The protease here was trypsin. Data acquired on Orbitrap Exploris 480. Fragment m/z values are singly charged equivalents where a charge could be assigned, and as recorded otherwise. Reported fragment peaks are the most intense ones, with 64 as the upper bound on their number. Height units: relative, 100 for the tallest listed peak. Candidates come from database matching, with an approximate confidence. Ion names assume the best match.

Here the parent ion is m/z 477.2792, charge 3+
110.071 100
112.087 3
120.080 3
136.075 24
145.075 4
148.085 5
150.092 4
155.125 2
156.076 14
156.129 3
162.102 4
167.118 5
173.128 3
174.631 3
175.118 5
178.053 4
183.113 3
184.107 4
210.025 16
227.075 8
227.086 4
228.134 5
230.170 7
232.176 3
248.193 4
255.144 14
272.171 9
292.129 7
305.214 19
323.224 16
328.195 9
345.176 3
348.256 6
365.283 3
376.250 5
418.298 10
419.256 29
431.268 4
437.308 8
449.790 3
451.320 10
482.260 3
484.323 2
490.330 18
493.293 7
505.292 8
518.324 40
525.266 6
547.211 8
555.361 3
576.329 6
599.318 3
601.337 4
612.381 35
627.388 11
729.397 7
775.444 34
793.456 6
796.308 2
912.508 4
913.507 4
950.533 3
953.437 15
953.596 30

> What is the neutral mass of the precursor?
Take the m/z, subtract 1.00728, multiply what remains by 3, and you get 1428.816 Da.

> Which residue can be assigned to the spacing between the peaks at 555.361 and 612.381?
The distance between the peaks is 57.020, which fits the residue mass of glycine (G), 57.021.

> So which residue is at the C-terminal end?
That is arginine (R).

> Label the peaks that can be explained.
y1 +R (175.12); y2 +P (272.17); y4 +VI (484.32); y5 +A (555.36); y6 +G (612.38); y7 +Y (775.44); y8 +H (912.51); b1 +[+304.2071]-N (419.26); b2 +V (518.32); b3(2+) +H (328.20); y2-NH3 (255.14); a2 (490.33); a3 (627.39); internal GAV (228.13); internal YGA (292.13); immonium H (110.07); immonium R-NH3 (112.09); immonium Y (136.08); whole tag (305.21); y8 isotope (913.51)

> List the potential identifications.
[+304.2071]-NVHYGAVIPR
P(correct): 99%

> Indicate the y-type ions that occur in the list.
y1, y2, y4, y5, y6, y7 and y8.

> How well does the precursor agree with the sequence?
theoretical_mz=477.2794; error=-0.3 ppm.

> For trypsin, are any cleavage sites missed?
None.